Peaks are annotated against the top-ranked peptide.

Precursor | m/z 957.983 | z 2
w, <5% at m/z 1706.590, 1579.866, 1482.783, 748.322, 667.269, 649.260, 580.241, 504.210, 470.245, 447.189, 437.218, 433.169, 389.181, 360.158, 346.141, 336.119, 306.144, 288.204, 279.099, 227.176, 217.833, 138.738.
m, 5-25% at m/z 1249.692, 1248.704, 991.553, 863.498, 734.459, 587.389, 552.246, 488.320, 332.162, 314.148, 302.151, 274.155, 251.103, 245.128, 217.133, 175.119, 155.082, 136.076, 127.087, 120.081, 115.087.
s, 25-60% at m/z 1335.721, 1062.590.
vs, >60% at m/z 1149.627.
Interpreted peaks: 120.081: Imm-F; 127.087: int. GP-CO; 136.076: Imm-Y; 155.082: int. GP; 175.119: y1; 217.133: int. PF-CO; 227.176: int. IL; 245.128: int. PF; 251.103: a2; 279.099: b2; 288.204: y2; 302.151: int. GPF; 314.148: int. PFS-H2O; 332.162: int. PFS; 336.119: b3; 389.181: int. GPFS; 433.169: b4; 488.320: y4; 552.246: a5; 580.241: b5; 587.389: y5; 649.260: b6-H2O; 667.269: b6; 734.459: y6; 748.322: b7-H2O; 863.498: y7; 991.553: y8; 1062.590: y9; 1149.627: y10; 1248.704: y11; 1335.721: y12; 1482.783: y13; 1579.866: y14
Peptide call: DYGPFSVSAQEFVSILR
How sure: 0.99
Modifications: none | Formula: C88H131N21O27 | Matched intensity: 88% | Backbone bonds with an ion: 14 of 16 | Measured neutral mass: 1913.951 Da | Residues whose order the peaks leave open: D1-Y2, S14-I15

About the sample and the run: Species sampled: Bacillus subtilis subsp. subtilis str. 168. Sample conditions: strain: 168. Protease used: trypsin. The instrument used was Q Exactive.